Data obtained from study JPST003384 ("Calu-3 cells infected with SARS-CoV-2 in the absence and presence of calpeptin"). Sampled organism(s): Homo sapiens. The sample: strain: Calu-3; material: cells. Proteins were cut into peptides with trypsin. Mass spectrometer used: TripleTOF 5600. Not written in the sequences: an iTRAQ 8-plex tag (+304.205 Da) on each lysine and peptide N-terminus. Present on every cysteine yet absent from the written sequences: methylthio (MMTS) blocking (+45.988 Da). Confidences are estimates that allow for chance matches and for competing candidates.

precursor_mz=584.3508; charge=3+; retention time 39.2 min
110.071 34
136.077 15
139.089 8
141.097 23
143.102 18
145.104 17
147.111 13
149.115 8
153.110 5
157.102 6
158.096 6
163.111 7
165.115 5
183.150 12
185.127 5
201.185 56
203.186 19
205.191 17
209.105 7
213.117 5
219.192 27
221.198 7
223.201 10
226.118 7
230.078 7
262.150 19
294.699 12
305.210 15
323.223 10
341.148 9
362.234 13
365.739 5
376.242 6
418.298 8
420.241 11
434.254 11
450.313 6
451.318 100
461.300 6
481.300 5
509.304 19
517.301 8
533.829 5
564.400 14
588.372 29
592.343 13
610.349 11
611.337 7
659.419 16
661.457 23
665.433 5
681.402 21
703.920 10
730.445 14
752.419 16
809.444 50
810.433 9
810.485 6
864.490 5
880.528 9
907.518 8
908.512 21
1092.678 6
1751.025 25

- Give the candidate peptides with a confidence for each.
  GFTAAGVLAAHK
P(correct): 99%
Could also be: nothing close

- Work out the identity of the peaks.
  451.32 y1, 588.37 y2, 659.42 y3, 730.45 y4, 362.23 b1, 509.30 b2, 610.35 b3, 752.42 b5, 809.44 b6, 908.51 b7, 592.34 b3-H2O, 481.30 a2, 110.07 imm H, 305.21 intact tag

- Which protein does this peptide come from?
  Pyrroline-5-carboxylate reductase 1, mitochondrial (PYCR1, P32322), residues 18 to 29.

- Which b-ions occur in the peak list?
  b1, b2, b3, b5, b6 and b7.

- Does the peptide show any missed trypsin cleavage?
  Missed sites: 0.